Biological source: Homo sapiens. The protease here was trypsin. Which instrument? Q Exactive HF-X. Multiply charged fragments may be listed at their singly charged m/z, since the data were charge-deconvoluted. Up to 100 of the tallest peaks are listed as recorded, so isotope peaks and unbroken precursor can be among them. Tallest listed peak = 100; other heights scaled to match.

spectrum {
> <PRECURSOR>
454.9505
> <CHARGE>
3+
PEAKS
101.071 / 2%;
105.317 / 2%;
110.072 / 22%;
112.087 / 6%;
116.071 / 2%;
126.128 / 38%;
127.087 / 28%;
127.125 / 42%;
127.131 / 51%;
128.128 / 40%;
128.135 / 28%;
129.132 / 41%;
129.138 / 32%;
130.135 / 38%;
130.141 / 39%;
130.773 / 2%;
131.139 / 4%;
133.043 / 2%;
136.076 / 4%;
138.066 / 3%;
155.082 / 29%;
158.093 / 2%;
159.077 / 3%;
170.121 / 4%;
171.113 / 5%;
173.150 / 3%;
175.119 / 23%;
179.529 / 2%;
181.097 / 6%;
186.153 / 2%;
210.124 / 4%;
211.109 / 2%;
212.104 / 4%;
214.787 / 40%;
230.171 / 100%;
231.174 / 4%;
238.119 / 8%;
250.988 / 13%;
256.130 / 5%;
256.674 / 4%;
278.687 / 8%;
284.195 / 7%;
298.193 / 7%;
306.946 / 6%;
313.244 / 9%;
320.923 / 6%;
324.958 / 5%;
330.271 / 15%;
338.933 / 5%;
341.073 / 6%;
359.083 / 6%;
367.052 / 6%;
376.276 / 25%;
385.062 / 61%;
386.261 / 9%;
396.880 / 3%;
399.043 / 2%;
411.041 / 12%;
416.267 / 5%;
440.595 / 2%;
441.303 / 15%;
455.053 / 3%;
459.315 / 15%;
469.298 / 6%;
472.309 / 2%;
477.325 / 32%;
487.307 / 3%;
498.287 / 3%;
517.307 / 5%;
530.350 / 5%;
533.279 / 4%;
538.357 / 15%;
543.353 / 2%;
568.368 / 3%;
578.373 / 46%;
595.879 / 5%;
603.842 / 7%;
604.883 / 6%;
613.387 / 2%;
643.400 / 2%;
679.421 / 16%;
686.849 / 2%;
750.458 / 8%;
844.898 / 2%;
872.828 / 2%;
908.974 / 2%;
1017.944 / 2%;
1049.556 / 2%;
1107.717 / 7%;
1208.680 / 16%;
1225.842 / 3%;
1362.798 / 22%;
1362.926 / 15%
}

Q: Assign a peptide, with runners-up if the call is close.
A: GPTK[TMT6plex]ATTTK[TMT6plex] (0.99)

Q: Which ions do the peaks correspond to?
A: 230.171 is cleaved tag, 127.131 is tag reporter, 578.373 is y3, 127.125 is tag reporter, 129.132 is tag reporter, 128.128 is tag reporter, 130.141 is tag reporter, 130.135 is tag reporter, 126.128 is tag reporter, 129.138 is tag reporter, 477.325 is y2, 155.082 is b2, 128.135 is tag reporter, 376.276 is y1, 679.421 is y4, 459.315 is y2-H2O, 238.119 is b3-H2O, 750.458 is y5, 1107.717 is y6, 298.193 is b4-H2O(2+), 604.883 is y7(2+), 595.879 is y7-H2O(2+), 530.350 is internal-TK[TMT6plex]A, 256.130 is b3, 131.139 is tag reporter, 231.174 is cleaved tag iso1, 613.387 is b4

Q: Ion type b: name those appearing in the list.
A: b2, b3 and b4.

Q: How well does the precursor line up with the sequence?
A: From the calculated m/z, 454.9501, an error of +0.9 ppm follows.

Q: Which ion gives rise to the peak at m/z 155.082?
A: What appears at m/z 155.082 is b2, namely the first 2 residues (GP), charge 1+.

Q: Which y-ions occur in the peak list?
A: y1, y2, y3, y4, y5, y6 and y7.